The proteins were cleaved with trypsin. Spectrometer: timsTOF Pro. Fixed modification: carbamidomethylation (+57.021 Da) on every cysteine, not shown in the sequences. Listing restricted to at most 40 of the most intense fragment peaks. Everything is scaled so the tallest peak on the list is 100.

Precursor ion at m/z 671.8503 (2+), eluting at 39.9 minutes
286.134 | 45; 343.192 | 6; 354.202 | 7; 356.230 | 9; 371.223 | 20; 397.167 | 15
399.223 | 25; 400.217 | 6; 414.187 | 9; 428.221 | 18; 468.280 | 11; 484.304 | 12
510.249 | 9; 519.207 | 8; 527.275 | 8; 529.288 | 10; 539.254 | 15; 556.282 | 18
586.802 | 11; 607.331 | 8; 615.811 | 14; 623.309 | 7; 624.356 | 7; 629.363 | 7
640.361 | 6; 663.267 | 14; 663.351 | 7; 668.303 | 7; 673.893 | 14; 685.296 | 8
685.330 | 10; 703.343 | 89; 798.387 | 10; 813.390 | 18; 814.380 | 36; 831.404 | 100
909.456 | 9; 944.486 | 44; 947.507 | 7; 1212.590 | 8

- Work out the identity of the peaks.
  428.221 y4, 556.282 y5, 703.343 y6, 831.404 y7, 944.486 y8, 529.288 y9 2+, 586.802 y10 2+, 286.134 b3, 399.223 b4, 640.361 b6, 539.254 y5-NH3, 685.330 y6-H2O, 813.390 y7-H2O, 814.380 y7-NH3, 1212.590 y11-NH3, 371.223 a4

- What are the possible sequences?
  IGDLLQFQGSHK (0.99)

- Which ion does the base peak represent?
  m/z 831.404 is due to y7, that is, the last 7 residues (QFQGSHK), charge 1+.

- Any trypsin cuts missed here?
  No.

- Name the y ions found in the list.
  y4, y5, y6, y7, y8, y9 and y10.

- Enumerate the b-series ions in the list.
  b3, b4 and b6.